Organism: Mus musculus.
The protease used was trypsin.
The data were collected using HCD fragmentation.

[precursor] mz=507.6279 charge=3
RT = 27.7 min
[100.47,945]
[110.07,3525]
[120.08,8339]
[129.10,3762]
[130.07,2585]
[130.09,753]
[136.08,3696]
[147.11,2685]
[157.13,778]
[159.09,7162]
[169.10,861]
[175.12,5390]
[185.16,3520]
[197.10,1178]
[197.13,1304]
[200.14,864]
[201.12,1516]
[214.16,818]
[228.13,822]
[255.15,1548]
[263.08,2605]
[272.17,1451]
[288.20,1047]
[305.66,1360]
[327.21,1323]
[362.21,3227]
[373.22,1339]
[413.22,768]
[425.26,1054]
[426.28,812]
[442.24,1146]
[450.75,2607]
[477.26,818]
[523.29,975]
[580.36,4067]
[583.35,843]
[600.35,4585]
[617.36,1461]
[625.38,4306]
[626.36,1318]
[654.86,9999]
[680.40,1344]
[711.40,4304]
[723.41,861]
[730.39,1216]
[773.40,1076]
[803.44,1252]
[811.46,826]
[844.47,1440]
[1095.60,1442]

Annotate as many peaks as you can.
120.08 imm F; 175.12 y1; 185.16 a2; 200.14 internal NI-CO; 228.13 internal NI; 255.15 y2-NH3; 272.17 y2; 327.21 internal LGR; 373.22 y3; 426.28 b4; 580.36 b6; 600.35 y5; 654.86 y12^2; 711.40 y13^2; 730.39 y6-NH3; 844.47 y7; 1095.60 y10

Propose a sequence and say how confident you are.
VLGRPGPPFNITPR 99%